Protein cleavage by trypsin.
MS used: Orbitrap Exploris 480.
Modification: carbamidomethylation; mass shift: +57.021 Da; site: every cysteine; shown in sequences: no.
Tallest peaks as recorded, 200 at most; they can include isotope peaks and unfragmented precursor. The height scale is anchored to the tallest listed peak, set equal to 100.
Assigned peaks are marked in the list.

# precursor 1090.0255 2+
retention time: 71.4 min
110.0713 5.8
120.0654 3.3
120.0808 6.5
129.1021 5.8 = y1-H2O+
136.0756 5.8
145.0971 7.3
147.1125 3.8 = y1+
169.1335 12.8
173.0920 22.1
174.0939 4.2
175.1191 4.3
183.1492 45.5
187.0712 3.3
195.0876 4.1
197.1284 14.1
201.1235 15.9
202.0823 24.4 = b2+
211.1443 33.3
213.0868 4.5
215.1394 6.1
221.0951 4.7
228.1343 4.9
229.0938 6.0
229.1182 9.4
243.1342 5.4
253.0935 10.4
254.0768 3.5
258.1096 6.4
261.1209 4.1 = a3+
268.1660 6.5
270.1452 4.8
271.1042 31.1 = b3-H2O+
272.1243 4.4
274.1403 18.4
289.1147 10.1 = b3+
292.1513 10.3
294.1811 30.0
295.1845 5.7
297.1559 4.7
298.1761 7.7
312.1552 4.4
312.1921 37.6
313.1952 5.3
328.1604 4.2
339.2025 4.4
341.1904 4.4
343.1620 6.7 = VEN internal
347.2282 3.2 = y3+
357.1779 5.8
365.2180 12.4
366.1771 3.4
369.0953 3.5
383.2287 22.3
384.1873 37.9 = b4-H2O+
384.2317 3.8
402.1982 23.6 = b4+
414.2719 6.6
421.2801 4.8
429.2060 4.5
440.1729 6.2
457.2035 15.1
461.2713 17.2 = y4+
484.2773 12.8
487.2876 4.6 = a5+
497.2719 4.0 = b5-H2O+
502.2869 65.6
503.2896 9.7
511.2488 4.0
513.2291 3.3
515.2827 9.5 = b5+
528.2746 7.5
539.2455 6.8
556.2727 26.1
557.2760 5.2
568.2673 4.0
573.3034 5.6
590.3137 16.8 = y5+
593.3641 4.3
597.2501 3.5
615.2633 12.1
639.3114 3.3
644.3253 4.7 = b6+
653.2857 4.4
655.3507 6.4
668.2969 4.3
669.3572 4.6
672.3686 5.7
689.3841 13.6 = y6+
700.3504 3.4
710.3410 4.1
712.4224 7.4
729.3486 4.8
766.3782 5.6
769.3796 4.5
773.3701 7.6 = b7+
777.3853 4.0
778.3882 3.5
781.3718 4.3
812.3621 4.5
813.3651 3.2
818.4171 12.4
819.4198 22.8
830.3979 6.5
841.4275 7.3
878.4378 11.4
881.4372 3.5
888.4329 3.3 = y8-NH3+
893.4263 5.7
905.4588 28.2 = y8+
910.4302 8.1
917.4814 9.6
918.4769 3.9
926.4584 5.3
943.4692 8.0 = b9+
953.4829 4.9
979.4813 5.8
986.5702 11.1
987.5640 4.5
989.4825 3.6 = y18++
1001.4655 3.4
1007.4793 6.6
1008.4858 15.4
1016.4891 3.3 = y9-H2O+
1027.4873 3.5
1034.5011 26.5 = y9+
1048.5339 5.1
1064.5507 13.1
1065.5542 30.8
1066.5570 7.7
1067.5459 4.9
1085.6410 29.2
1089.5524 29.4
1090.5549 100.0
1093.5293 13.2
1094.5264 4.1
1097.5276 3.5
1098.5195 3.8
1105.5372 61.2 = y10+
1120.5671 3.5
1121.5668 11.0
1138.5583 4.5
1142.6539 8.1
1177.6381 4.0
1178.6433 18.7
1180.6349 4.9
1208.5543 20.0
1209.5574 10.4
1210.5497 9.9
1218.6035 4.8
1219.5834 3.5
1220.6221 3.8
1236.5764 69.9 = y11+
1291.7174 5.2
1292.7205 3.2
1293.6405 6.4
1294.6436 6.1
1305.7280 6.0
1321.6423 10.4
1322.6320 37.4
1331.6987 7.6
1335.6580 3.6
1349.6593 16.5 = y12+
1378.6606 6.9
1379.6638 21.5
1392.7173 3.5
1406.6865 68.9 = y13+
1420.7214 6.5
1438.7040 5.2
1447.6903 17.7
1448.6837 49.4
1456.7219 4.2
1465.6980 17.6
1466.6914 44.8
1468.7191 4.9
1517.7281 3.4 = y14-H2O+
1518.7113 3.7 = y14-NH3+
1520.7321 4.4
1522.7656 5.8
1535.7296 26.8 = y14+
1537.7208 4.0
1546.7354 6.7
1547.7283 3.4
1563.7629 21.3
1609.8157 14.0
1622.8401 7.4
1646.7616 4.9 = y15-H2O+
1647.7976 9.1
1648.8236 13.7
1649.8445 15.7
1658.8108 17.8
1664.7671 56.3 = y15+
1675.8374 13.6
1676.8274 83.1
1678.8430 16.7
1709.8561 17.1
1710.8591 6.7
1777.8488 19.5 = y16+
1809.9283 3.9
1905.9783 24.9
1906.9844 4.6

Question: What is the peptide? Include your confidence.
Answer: NSSLIEEGLMAESEVENTVK
How sure: near certain
Lower-ranked matches: -

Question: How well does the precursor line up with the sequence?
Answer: With a calculated m/z of 1090.0254, the error comes to +0.1 ppm.

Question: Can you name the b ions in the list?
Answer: b2, b3, b4, b5, b6, b7 and b9.

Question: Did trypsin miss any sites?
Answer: None present.

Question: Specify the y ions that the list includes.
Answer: y1, y3, y4, y5, y6, y8, y9, y10, y11, y12, y13, y14, y15, y16 and y18.